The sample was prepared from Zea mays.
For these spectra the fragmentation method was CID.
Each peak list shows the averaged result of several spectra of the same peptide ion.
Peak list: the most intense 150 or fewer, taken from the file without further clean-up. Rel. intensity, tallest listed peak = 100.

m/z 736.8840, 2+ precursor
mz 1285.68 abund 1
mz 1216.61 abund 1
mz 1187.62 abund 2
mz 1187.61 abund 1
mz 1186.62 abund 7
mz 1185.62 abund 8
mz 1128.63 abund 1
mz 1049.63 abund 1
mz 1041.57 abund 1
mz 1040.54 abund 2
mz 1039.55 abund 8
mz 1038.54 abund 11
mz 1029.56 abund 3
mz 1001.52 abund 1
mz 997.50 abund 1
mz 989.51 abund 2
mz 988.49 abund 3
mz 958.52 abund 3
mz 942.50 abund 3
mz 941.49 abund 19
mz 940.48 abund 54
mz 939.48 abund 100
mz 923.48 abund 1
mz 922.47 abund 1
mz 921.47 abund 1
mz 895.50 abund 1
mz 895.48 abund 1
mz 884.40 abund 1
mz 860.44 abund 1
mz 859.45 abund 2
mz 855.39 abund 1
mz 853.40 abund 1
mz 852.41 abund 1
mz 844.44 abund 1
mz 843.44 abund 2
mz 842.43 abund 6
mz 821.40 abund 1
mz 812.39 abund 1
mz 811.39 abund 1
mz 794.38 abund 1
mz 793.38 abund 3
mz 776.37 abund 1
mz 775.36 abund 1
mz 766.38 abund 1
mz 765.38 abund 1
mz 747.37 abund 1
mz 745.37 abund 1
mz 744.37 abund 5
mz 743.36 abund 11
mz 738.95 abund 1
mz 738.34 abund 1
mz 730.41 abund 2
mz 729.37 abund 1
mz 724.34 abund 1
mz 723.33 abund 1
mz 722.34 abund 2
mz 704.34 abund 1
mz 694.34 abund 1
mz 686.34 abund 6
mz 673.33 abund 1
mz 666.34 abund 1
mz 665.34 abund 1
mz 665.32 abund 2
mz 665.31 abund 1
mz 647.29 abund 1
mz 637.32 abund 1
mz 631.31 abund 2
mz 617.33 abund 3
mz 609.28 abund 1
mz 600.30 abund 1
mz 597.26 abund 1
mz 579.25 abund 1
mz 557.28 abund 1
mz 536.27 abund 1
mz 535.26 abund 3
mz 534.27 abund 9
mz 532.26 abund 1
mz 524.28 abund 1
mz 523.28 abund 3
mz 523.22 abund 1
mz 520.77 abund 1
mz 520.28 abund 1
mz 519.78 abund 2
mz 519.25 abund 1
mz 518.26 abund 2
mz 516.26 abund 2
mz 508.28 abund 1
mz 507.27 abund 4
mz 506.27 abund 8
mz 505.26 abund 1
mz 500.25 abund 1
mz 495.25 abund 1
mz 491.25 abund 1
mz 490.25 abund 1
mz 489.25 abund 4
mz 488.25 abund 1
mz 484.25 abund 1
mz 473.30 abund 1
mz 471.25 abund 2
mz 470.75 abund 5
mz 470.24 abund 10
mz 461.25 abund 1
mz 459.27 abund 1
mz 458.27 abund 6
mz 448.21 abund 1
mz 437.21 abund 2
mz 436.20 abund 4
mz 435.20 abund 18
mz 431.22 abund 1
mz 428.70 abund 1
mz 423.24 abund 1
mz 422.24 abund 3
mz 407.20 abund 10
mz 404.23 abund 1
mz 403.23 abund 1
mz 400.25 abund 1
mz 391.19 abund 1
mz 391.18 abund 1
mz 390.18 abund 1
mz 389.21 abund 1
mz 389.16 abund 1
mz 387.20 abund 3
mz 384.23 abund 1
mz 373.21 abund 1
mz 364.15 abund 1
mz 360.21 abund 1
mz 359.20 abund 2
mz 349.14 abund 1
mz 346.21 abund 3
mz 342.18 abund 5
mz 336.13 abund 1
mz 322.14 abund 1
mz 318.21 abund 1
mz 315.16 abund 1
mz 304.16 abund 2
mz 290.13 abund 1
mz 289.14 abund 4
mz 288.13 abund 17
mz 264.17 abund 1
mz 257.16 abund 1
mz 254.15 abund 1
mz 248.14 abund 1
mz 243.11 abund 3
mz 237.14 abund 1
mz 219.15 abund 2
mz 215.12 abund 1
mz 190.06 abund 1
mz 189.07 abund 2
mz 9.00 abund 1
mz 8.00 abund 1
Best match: GMVFVPVGYTFGAK
Certainty: secure, 99%
Next best: none
Modifications: none
Chemical formula: C71H105N15O17S
Calculated mass: 1471.7534 Da
Bond coverage: 9 of 13
Fragment matches:
b2+	189.07
PVG internal	254.15
y3-H2O+	257.16
b3+	288.13
b3+ isotope	289.14
VFV internal	346.21
a4+	407.20
y4+	422.24
y4+ isotope	423.24
b4+	435.20
b4+ isotope	436.20
b4+ 2nd isotope	437.21
y9++	470.24
y9++ isotope	470.75
y9++ 2nd isotope	471.25
a5+	506.27
a5+ isotope	507.27
a5+ 2nd isotope	508.28
b5-H2O+	516.26
PVGYT internal	518.26
PVGYT internal isotope	519.25
y10++	519.78
y10++ isotope	520.28
y5+	523.28
y5+ isotope	524.28
b5+	534.27
b5+ isotope	535.26
b5+ 2nd isotope	536.27
b6+	631.31
PVGYTF internal	665.32
y6+	686.34
y7+	743.36
y7+ isotope	744.37
y7+ 2nd isotope	745.37
y8+	842.43
y8+ isotope	843.44
y8+ 2nd isotope	844.44
y9-H2O+	921.47
y9-H2O+ isotope	922.47
y9-H2O+ 2nd isotope	923.48
y9+	939.48
y9+ isotope	940.48
y9+ 2nd isotope	941.49
y9+ 3rd isotope	942.50
y10+	1038.54
y10+ isotope	1039.55
y10+ 2nd isotope	1040.54
y11+	1185.62
y11+ isotope	1186.62
y11+ 2nd isotope	1187.61
y11+ 2nd isotope	1187.62